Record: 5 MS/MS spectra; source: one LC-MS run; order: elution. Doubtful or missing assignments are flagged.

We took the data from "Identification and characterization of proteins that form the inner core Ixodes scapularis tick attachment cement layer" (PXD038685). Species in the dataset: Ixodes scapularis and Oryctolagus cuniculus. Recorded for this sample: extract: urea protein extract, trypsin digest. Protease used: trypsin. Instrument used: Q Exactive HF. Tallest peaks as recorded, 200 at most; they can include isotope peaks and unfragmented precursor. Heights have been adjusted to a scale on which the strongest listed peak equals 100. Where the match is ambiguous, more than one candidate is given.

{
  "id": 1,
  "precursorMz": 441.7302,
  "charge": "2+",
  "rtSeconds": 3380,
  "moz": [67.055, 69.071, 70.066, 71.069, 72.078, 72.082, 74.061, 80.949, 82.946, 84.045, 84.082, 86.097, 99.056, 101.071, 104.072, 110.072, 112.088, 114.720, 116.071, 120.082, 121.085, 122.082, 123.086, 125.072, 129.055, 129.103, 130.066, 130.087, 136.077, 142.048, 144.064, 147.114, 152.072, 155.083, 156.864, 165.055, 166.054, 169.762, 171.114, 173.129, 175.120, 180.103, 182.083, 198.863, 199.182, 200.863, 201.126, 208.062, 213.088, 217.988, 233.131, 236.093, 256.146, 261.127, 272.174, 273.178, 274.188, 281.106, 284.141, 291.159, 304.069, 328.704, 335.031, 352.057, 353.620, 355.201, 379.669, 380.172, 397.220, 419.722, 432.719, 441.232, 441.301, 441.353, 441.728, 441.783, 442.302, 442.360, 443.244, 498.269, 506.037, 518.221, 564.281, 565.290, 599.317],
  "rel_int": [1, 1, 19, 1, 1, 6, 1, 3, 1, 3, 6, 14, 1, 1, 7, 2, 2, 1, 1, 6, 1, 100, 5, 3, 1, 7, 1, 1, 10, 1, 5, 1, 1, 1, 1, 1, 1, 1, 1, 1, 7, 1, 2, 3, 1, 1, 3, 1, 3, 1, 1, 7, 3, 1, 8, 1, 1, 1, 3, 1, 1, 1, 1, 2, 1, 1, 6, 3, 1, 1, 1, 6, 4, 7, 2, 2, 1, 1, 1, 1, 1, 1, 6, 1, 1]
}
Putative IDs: not identified
Measured neutral mass: 881.446 Da

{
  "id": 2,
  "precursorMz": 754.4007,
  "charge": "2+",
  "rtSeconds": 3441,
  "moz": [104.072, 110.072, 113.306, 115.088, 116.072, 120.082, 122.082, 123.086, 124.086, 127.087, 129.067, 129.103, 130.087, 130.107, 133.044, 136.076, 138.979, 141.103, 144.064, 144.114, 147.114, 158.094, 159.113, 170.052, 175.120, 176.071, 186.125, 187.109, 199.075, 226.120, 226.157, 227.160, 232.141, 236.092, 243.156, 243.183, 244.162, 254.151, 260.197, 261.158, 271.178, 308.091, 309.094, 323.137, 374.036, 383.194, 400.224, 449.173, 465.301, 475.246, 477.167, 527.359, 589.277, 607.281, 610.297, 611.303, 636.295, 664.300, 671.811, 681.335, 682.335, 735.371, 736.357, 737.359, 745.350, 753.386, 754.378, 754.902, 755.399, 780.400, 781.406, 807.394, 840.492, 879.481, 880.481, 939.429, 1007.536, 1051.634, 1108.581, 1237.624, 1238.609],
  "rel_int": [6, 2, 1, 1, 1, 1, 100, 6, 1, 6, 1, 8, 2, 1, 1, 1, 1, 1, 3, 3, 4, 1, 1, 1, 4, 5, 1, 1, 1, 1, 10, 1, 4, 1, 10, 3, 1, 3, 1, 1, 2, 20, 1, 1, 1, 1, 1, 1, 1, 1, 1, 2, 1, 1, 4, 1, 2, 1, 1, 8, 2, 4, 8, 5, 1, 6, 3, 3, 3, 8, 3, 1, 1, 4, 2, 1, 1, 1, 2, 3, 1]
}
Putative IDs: not identified
Measured neutral mass: 1506.787 Da

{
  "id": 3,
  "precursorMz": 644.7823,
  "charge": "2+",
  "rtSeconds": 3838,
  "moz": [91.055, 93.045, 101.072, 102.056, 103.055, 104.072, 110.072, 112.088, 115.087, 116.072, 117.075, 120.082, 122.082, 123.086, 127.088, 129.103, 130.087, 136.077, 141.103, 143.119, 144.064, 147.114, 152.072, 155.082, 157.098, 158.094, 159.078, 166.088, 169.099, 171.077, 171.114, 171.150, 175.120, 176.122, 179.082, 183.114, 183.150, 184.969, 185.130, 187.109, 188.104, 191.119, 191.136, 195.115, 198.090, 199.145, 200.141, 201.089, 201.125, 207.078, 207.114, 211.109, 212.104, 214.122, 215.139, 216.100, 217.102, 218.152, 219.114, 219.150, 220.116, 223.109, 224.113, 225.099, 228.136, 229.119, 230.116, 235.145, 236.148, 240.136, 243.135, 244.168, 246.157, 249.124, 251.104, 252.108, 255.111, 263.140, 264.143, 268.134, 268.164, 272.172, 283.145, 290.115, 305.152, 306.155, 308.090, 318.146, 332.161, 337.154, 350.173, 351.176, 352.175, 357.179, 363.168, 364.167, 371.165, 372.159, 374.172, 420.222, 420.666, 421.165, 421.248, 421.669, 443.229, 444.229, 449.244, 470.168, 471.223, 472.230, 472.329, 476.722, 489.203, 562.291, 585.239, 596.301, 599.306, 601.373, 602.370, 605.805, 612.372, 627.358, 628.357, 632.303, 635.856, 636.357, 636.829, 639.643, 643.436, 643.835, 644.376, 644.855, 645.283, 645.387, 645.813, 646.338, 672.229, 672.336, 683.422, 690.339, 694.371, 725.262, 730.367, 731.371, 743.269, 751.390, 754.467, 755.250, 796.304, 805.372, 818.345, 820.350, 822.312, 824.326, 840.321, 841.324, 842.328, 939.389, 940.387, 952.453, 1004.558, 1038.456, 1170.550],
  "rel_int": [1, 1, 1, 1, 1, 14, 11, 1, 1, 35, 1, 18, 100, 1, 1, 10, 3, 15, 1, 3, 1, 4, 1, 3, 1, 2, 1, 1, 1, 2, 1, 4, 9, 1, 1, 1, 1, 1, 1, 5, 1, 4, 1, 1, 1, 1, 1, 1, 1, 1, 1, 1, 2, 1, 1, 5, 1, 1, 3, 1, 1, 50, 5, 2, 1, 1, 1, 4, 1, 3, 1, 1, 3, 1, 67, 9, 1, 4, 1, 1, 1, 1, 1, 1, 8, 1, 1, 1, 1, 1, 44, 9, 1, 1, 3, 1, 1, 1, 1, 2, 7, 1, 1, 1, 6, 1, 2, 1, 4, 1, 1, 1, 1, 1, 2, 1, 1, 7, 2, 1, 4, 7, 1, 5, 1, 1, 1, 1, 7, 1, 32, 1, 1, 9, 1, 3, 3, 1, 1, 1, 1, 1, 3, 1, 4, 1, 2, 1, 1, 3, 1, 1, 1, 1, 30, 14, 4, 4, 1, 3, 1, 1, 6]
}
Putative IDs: none found
Measured neutral mass: 1287.550 Da

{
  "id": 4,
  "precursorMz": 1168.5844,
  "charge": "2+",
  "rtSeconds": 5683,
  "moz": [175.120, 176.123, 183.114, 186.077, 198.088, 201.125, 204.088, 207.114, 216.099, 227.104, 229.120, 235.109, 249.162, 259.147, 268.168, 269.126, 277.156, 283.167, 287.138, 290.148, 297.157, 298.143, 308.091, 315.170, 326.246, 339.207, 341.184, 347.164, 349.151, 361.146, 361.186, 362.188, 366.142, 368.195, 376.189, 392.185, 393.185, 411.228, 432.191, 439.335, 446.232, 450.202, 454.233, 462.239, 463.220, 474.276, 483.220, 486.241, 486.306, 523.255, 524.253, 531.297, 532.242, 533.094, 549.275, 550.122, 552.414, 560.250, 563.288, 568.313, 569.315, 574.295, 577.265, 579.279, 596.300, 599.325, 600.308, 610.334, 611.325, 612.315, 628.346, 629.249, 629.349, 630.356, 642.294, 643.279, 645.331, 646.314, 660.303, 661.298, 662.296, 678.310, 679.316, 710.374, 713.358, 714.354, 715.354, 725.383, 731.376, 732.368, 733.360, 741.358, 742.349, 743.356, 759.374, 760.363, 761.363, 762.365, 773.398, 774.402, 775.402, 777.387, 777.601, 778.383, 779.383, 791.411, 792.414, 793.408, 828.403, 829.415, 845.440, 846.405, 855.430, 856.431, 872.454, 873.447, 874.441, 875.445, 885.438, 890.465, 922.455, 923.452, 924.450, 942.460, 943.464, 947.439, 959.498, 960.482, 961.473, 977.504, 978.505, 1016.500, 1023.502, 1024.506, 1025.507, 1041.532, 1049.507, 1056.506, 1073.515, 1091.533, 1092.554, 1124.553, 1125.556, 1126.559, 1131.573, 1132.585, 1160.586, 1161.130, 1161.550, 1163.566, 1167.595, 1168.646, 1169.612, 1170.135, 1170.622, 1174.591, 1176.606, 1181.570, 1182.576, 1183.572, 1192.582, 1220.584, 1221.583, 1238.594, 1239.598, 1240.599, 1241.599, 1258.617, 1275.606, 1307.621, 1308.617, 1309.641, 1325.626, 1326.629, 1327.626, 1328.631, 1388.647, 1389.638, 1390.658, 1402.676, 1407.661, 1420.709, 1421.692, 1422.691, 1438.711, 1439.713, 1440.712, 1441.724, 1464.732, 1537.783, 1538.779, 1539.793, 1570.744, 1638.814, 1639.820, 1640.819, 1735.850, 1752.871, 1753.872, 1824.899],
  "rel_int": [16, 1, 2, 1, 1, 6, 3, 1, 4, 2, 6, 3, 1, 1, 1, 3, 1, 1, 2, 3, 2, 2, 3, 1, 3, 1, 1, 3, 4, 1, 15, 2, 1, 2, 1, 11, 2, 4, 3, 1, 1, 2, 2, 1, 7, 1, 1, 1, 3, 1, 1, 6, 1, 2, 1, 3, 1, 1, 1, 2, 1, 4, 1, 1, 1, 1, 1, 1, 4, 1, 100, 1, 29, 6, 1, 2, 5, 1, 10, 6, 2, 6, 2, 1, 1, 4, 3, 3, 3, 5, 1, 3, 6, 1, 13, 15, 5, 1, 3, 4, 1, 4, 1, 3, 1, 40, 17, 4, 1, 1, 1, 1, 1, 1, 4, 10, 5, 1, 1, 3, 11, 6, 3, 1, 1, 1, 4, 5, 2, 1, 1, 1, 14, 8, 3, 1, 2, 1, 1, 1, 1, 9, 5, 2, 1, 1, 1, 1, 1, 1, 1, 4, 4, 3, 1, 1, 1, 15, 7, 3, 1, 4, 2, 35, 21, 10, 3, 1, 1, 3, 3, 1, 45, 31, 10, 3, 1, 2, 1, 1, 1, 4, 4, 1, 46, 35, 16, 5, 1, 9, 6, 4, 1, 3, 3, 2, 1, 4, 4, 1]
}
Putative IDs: unknown
Measured neutral mass: 2335.154 Da

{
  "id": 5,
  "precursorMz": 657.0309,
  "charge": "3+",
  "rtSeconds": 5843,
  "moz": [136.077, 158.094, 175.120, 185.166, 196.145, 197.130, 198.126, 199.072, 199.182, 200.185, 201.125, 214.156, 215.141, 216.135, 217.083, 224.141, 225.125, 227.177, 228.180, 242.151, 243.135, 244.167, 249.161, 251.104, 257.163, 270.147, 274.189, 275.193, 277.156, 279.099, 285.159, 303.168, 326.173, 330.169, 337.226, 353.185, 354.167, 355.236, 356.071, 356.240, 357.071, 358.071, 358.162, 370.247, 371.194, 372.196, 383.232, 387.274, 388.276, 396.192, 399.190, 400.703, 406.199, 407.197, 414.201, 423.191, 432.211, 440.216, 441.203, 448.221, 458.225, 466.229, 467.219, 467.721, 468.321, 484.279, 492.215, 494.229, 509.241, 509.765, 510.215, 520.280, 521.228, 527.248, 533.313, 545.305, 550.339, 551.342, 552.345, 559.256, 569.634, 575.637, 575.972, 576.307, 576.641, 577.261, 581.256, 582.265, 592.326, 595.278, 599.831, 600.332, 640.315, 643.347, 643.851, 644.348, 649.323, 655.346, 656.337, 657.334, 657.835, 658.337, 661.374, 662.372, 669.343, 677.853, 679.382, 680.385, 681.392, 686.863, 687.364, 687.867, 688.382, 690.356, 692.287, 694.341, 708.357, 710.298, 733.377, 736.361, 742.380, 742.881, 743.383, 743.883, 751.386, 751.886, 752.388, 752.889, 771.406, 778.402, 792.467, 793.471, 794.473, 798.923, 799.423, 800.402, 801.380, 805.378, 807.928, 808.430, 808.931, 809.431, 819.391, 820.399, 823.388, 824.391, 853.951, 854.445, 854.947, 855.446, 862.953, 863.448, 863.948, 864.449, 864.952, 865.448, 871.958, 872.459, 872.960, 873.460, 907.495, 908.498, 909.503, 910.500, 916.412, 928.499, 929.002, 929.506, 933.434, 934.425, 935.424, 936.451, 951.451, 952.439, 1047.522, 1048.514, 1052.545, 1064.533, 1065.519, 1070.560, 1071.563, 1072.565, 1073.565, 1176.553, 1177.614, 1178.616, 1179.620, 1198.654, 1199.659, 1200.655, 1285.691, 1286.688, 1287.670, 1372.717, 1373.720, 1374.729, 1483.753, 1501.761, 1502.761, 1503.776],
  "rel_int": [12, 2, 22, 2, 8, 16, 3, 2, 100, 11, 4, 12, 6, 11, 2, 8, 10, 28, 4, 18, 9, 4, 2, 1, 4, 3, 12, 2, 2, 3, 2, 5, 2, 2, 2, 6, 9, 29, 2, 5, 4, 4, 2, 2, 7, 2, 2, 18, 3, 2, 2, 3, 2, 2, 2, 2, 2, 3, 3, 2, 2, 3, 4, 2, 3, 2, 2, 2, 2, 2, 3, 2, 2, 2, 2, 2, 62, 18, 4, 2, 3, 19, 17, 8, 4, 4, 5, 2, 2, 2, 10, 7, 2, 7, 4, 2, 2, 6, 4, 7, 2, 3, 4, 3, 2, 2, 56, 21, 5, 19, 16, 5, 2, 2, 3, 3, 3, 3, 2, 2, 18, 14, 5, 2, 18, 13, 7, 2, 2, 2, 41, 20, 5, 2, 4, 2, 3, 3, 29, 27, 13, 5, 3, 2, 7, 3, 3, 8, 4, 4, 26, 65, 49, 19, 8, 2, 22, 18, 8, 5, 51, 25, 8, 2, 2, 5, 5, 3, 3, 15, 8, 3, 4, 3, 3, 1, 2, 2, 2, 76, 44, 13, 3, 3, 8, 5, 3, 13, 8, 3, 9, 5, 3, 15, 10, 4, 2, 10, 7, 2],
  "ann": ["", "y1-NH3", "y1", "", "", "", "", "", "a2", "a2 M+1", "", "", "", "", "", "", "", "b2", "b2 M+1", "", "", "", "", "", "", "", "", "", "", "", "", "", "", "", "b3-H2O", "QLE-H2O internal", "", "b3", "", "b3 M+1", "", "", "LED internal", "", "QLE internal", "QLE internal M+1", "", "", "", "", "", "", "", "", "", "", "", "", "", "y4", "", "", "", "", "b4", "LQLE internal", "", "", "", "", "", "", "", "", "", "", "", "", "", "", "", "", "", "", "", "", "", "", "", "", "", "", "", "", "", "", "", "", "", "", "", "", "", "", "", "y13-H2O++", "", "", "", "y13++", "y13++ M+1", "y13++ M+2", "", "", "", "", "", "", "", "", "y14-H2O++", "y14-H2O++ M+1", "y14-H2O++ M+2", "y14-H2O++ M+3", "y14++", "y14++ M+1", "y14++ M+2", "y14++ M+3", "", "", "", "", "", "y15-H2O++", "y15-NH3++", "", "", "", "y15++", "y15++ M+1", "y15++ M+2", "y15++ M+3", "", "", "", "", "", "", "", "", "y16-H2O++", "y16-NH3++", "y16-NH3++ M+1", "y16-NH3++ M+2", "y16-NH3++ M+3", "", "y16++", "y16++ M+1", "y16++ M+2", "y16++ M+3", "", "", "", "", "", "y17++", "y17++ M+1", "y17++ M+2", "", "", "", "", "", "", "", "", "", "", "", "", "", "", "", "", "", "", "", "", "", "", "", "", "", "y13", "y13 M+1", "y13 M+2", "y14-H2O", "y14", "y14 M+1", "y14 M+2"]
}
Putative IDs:
* LLQLEDVVRALEAAADSR, probability 40%
Measured neutral mass: 1968.071 Da